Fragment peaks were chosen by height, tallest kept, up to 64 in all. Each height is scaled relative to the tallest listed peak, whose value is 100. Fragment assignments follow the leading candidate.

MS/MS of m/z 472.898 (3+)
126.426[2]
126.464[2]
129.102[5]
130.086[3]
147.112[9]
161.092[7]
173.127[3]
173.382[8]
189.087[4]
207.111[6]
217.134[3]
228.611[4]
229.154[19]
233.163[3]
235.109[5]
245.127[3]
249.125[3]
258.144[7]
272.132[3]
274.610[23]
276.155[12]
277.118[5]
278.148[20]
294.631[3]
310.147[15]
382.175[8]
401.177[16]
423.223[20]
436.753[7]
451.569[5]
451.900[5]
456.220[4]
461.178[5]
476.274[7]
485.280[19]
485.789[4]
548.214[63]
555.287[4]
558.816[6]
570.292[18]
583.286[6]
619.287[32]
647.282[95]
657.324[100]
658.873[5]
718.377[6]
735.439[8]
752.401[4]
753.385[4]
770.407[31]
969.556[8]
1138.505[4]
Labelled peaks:
147.11  y1 +K
276.16  y2 +E
423.22  y3 +F
570.29  y4 +F
657.32  y5 +S
770.41  y6 +L
272.13  b2 +DR
401.18  b3 +E
548.21  b4 +M[Oxidation]
274.61  b4 2+
647.28  b5 +V
129.10  y1-H2O
130.09  y1-NH3
258.14  y2-H2O
752.40  y6-H2O
753.39  y6-NH3
583.29  b5-CH4SO
619.29  a5
451.57  precursor-CH4SO 3+
207.11  internal SF-CO
235.11  internal SF
249.13  internal FE-CO
277.12  internal FE
382.18  internal SFF
451.90  precursor-CH4SO 3+ isotope
Best match: DREM[Oxidation]VLSFFEK
Match confidence: 99%
Molecular formula: C63H97N15O20S | Matched intensity: 73% | Cleavages seen: 9 of 10 | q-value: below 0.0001 | Protein: NADH-quinone oxidoreductase subunit D (nqo4, A0A0D8FXH2) | Species: Ferrimicrobium acidiphilum | Observed mass: 1415.672 Da

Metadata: This one is from Ferrimicrobium acidiphilum DSM 19497. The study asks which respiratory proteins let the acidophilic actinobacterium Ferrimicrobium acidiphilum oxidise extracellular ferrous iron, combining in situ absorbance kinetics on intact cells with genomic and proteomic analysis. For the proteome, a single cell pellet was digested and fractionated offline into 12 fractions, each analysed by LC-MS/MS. The sample was digested using trypsin. The mass spectrometer used was Orbitrap Fusion, with HCD as the fragmentation method.